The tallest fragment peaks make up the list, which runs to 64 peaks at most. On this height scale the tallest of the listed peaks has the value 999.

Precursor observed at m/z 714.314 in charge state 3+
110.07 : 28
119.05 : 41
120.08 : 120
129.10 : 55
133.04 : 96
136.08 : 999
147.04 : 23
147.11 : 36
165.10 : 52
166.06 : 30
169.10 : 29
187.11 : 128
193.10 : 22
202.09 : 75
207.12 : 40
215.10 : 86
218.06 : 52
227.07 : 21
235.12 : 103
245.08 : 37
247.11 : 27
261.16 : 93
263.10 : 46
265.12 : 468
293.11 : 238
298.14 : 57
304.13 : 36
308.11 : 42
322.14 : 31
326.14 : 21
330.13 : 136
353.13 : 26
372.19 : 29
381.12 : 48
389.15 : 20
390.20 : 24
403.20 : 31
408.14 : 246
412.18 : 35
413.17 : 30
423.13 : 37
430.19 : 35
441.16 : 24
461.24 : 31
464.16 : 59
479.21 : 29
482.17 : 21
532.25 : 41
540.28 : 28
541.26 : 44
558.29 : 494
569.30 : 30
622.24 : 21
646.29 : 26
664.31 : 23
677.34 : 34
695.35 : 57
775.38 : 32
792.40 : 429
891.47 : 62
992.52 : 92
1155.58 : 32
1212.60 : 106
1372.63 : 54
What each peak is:
ion	m/z
y(1)	147.11
y(2)	261.16
y(3)	390.20
y(4)	461.24
y(5)	558.29
y(6)	695.35
y(7)	792.40
y(8)	891.47
y(9)	992.52
y(10)	1155.58
y(11)	1212.60
y(12)	1372.63
b(2)	293.11
b(3)	408.14
b(5)	622.24
y(1)-H2O	129.10
y(3)-H2O	372.19
y(5)-H2O	540.28
y(5)-NH3	541.26
y(6)-H2O	677.34
y(7)-NH3	775.38
a(2)	265.12
internal PA	169.10
internal DV-CO	187.11
internal PH-CO	207.12
internal DV	215.10
internal C[+57.0215]G	218.06
internal ED-H2O	227.07
internal PH	235.12
internal ED	245.08
internal DF	263.10
internal PAE	298.14
internal GYT-H2O	304.13
internal FC[+57.0215]	308.11
internal GYT	322.14
internal DVD	330.13
internal C[+57.0215]GY	381.12
internal PHPA	403.20
internal PAEN	412.18
internal DFC[+57.0215]	423.13
internal C[+57.0215]GYT	482.17
internal PHPAE	532.25
internal PHPAEN	646.29
imm(H)	110.07
imm(F)	120.08
imm(C(cam))	133.04
imm(Y)	136.08
Putative IDs:
  YEDVDFC[+57.0215]GYTVPHPAENK (0.99)
Share of listed intensity explained: 90% | Backbone bonds with an ion: 15 of 17 | Species: Spodoptera frugiperda | Precursor neutral mass: 2139.920 Da | Order not shown by the fragments: Y1-E2, V4-D5

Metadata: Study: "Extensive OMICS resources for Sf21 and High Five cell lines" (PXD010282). Species in the dataset: Spodoptera frugiperda and Trichoplusia ni. Conditions of this sample: strain: Sf21; material: cells; extract: tryptic peptides, high pH reversed-phase prefractionated; method: MaxQuant Andromeda peak list, HCD FTMS. Proteins were proteolysed with trypsin. Processing: isotope clusters collapsed and converted to charge 1; other peaks left as measured.